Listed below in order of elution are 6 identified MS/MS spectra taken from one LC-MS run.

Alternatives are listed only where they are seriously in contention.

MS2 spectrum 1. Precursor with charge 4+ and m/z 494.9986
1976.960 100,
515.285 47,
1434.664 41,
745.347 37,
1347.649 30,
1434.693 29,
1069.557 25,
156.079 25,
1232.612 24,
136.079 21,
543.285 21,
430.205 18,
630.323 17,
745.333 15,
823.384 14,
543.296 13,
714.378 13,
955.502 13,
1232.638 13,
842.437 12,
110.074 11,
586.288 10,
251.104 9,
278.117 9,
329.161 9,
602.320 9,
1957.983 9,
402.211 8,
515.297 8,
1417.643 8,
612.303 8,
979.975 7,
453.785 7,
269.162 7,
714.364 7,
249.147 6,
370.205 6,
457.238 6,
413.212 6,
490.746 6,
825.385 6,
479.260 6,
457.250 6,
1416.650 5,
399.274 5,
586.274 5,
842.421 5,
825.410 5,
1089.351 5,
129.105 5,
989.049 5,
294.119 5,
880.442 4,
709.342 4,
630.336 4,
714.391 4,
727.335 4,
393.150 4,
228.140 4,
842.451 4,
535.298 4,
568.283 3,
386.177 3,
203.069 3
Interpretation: DGRTLSDYNIQKESTLH
Confidence: near certain
Molecular formula: C83H133N25O31; Precursor error: +2.7 ppm
Peak assignments:
m/z 110.07: H immonium
m/z 156.08: y1
m/z 269.16: y2
m/z 329.16: b3
m/z 370.21: y3
m/z 402.21: a4
m/z 413.21: y7-NH3++
m/z 430.21: b4
m/z 457.24: y4
m/z 490.75: p-NH3++++
m/z 515.30: a5
m/z 543.29: b5
m/z 568.28: b10++
m/z 586.29: y5
m/z 602.32: y15+++
m/z 612.30: b6-H2O
m/z 630.32: b6
m/z 709.34: y12-NH3++
m/z 714.38: y6
m/z 727.34: b7-H2O
m/z 745.35: b7
m/z 825.41: y7-NH3
m/z 842.44: y7
m/z 955.50: y8
m/z 1069.56: y9
m/z 1232.64: y10
m/z 1347.65: y11
m/z 1416.65: y12-H2O
m/z 1417.64: y12-NH3
m/z 1434.69: y12
m/z 1976.96: p

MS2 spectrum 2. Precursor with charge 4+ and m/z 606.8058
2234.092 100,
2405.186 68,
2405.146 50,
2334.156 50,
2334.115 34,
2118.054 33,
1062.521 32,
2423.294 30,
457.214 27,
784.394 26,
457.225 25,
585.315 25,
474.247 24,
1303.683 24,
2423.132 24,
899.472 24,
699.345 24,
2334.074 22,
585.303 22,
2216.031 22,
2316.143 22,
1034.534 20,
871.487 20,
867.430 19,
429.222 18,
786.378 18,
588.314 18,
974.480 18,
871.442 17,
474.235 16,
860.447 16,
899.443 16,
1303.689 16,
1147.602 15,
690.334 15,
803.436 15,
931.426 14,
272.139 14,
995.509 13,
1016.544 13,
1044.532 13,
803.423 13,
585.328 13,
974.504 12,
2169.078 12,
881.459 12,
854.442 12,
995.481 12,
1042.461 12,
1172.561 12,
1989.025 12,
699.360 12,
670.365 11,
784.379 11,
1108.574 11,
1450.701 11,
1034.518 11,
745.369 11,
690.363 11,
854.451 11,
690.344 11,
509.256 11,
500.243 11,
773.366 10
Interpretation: RDNAKNTLYLQMNSLRAEDTA
Confidence: very likely
Molecular formula: C100H166N32O36S; Precursor error: +3.2 ppm; Source protein: Immunoglobulin heavy variable 3-74 (IGHV3-74, A0A0B4J1X5); Protein positions: 91-111
Peak assignments:
m/z 272.14: b2
m/z 429.22: a4
m/z 457.21: b4
m/z 585.32: b5
m/z 699.36: b6
m/z 745.37: b19+++
m/z 773.37: b13-NH3++
m/z 995.51: b17++
m/z 2234.09: b19

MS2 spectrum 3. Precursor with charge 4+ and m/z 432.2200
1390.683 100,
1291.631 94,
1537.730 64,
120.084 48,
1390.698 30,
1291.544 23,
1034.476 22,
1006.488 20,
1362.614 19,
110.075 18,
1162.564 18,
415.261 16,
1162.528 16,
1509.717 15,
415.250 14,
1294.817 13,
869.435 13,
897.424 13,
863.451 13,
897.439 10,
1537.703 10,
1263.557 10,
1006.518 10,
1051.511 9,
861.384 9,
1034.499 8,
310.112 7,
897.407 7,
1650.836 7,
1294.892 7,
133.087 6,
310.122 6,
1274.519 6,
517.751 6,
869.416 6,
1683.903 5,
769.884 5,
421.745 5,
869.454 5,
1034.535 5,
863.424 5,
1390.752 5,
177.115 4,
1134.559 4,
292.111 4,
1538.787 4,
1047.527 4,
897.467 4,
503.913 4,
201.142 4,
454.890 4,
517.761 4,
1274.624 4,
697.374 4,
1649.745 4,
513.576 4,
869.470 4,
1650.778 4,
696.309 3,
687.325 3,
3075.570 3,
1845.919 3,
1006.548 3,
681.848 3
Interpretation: DGHLNRGFHQEVFLG
Confidence: near certain
Molecular formula: C77H112N24O22; Precursor error: +7.3 ppm; Source protein: 45 kDa calcium-binding protein (SDF4, Q9BRK5); Protein positions: 70-84
Peak assignments:
m/z 110.08: H immonium
m/z 120.08: F immonium
m/z 292.11: b3-H2O
m/z 310.11: b3
m/z 517.75: b9++
m/z 687.33: b12-NH3++
m/z 897.44: b8
m/z 1034.50: b9
m/z 1134.56: a10
m/z 1162.56: b10
m/z 1390.68: b12
m/z 1537.73: b13
m/z 1650.84: b14

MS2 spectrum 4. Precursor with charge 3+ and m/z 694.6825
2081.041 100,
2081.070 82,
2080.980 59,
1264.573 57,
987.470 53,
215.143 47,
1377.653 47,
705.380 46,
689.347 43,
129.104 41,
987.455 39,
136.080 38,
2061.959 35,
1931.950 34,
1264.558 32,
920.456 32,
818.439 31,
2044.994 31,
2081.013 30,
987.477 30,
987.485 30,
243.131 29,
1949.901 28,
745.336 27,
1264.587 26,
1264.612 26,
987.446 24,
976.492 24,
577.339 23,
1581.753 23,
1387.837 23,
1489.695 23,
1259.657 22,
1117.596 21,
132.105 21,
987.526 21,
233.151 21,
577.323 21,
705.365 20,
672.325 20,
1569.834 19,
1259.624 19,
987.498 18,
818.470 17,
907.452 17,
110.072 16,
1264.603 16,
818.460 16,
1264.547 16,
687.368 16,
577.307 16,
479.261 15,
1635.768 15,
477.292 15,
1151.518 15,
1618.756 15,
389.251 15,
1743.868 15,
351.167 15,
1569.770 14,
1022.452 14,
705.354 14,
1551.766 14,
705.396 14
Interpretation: LEDGRTLSDYNIQKESTL
Confidence: very likely
Molecular formula: C88H144N24O34; Precursor error: -1.0 ppm
Peak assignments:
m/z 215.14: a2
m/z 233.15: y2
m/z 243.13: b2
m/z 577.32: y5
m/z 672.33: b6
m/z 687.37: y6-H2O
m/z 689.35: b12++
m/z 705.38: y6
m/z 818.46: y7
m/z 920.46: y16++
m/z 987.48: b9
m/z 1264.59: b11
m/z 1377.65: b12

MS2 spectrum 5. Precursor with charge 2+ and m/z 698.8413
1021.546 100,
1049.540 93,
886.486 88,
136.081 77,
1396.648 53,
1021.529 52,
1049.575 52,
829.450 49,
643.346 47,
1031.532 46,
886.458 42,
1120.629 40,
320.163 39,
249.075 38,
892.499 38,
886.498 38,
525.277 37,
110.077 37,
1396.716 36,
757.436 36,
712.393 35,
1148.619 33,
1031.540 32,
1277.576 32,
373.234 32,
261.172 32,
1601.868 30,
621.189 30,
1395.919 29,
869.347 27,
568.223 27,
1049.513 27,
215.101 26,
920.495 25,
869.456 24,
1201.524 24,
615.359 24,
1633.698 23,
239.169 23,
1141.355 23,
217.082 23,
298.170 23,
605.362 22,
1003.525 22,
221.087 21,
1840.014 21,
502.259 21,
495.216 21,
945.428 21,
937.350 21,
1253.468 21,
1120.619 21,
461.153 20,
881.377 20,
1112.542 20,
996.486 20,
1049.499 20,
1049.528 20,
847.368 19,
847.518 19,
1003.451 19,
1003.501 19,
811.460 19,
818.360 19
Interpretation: EPRFISVGYVDD
Confidence: very likely
Molecular formula: C63H93N15O21; Precursor error: +0.7 ppm
Peak assignments:
m/z 249.08: y2
m/z 320.16: int(VGY)
m/z 525.28: b9++
m/z 568.22: y5
m/z 615.36: a5
m/z 643.35: b5
m/z 811.46: b7-H2O
m/z 829.45: b7
m/z 869.46: b8-NH3
m/z 886.49: b8
m/z 996.49: y9-H2O
m/z 1021.55: a9
m/z 1031.53: b9-H2O
m/z 1049.54: b9
m/z 1120.62: a10
m/z 1148.62: b10

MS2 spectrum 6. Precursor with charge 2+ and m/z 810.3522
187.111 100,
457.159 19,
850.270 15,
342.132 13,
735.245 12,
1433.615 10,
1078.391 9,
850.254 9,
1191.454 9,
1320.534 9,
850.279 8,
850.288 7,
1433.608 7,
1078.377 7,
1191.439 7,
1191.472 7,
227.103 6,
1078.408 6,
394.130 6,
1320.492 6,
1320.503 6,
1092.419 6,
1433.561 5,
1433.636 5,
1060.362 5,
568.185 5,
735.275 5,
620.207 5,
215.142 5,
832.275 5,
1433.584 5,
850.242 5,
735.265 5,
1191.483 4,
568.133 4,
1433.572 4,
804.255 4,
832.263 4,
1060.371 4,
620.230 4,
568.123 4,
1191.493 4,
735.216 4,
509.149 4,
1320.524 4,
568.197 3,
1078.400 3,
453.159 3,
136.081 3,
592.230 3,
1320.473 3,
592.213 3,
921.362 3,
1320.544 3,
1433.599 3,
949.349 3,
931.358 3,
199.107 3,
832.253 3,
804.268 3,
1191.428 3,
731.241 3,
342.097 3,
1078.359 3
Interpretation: IEPEDDYDDVEIPA
Confidence: very likely
Molecular formula: C70H102N14O30; Precursor error: +0.8 ppm; Source protein: SLP adapter and CSK-interacting membrane protein (SCIMP, Q6UWF3); Protein positions: 125-138
Peak assignments:
m/z 187.11: y2
m/z 215.14: a2
m/z 342.13: int(PED)
m/z 457.16: int(PEDD)
m/z 509.15: int(DDYD)
m/z 735.25: int(PEDDYD)
m/z 1092.42: b9
m/z 1191.47: b10
m/z 1320.50: b11
m/z 1433.60: b12

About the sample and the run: Sample from Homo sapiens. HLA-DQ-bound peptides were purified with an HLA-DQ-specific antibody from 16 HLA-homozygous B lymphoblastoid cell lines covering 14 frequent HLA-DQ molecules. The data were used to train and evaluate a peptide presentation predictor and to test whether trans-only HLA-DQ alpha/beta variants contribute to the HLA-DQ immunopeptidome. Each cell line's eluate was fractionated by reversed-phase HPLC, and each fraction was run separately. Experimental condition: run type: fraction series; strain: IHW09084; material: HLA-homozygous B lymphoblastoid cells; medium: RPMI with 15% fetal bovine serum and sodium pyruvate; extract: HLA-DQ-bound peptides (SPVL3 antibody affinity eluate); fraction: RP-HPLC fraction 21. No enzymatic digestion preceded the measurement of these peptides. Acquired on TripleTOF 5600.